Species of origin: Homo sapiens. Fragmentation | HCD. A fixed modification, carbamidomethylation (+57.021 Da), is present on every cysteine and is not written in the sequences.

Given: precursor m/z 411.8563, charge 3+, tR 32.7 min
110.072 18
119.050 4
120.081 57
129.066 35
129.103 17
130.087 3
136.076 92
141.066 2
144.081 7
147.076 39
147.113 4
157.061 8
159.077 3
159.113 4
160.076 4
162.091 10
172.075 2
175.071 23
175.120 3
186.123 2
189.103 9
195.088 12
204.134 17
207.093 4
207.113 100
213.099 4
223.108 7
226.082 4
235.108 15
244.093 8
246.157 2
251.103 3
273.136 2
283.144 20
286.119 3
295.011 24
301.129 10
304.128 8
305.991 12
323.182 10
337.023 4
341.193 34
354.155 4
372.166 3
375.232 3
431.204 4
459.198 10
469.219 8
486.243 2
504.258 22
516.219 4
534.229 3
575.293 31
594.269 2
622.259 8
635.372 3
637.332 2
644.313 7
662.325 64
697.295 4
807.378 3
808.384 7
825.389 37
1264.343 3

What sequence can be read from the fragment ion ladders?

The precursor, m/z 411.8563 with charge state 3+, has neutral mass 1232.547 Da.

The y ladder begins at 19.018 (water plus a proton) and is read from the C-terminus:
y1 147.113: +128.095 = K
y2 204.134: +57.021 = G
y3 341.193: +137.059 = H
y4 504.258: +163.065 = Y
y5 575.293: +71.035 = A
y6 662.325: +87.032 = S
y7 825.389: +163.064 = Y
What remains between the final y ion and the whole peptide (MH+)? 408.17 = a gap of unknown composition

Putting the steps together: {408.17}YSAYHGK. This is not a full sequence.

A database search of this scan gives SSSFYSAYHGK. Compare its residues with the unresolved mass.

408.17 = SSSF (calculated 408.164)
The whole peptide comes to 1232.546 Da, against 1232.547 measured.

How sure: 99%
Explained peaks:
110.072,imm(H)
120.081,imm(F)
129.103,y1-H2O
130.087,y1-NH3
136.076,imm(Y)
141.066,internal-SA-H2O
147.076,a2
147.113,y1
157.061,b2-H2O
159.077,internal-SA
175.071,b2
186.123,y2-H2O
195.088,internal-HG
204.134,y2
207.113,internal-SF-CO
223.108,internal-YS-CO
235.108,internal-SF
244.093,b3-H2O
251.103,internal-YS
273.136,internal-YH-CO
301.129,internal-YH
323.182,y3-H2O
341.193,y3
372.166,internal-AYH
459.198,internal-SAYH
486.243,y4-H2O
504.258,y4
575.293,y5
644.313,y6-H2O
662.325,y6
807.378,y7-H2O
825.389,y7